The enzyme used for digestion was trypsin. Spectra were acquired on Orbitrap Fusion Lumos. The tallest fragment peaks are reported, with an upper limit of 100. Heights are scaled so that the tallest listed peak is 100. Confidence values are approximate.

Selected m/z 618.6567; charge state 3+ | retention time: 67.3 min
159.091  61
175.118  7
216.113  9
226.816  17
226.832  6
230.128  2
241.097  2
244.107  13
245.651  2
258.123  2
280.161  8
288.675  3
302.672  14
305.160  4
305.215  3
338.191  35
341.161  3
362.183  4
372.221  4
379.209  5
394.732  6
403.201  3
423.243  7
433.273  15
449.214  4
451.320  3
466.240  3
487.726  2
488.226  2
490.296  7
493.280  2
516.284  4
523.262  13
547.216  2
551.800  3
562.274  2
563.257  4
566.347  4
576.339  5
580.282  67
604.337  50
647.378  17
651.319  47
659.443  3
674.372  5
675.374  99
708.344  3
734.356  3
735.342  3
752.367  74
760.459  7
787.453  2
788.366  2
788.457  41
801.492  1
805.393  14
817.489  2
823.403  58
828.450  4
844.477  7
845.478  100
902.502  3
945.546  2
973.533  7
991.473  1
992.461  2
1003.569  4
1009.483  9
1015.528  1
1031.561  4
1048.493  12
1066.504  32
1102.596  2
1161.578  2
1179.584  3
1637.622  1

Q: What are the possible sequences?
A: [TMTpro]-QGNALGWATAGGSGFR (near certain)

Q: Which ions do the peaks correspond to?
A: 175.12 (y1) | 379.21 (y3) | 466.24 (y4) | 523.26 (y5) | 580.28 (y6) | 651.32 (y7) | 752.37 (y8) | 823.40 (y9) | 1009.48 (y10) | 1066.50 (y11) | 1179.58 (y12) | 433.27 (b1) | 490.30 (b2) | 604.34 (b3) | 675.37 (b4) | 788.46 (b5) | 845.48 (b6) | 1031.56 (b7) | 1102.60 (b8) | 305.16 (y2-NH3) | 362.18 (y3-NH3) | 449.21 (y4-NH3) | 562.27 (y6-H2O) | 563.26 (y6-NH3) | 734.36 (y8-H2O) | 735.34 (y8-NH3) | 805.39 (y9-H2O) | 403.20 (y9-H2O 2+) | 991.47 (y10-H2O) | 992.46 (y10-NH3) | 1048.49 (y11-H2O) | 1161.58 (y12-H2O) | 828.45 (b6-NH3) | 576.34 (a3) | 647.38 (a4) | 760.46 (a5) | 817.49 (a6) | 1003.57 (a7) | 216.11 (int GW-CO) | 230.13 (int WA-CO) | 244.11 (int GW) | 258.12 (int WA) | 159.09 (imm(W)) | 305.22 (whole tag)

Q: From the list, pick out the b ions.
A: b1, b2, b3, b4, b5, b6, b7 and b8.

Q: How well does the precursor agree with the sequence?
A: Calculation gives m/z 618.6574, hence an error of -1.2 ppm.

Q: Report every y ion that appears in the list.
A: y1, y3, y4, y5, y6, y7, y8, y9, y10, y11 and y12.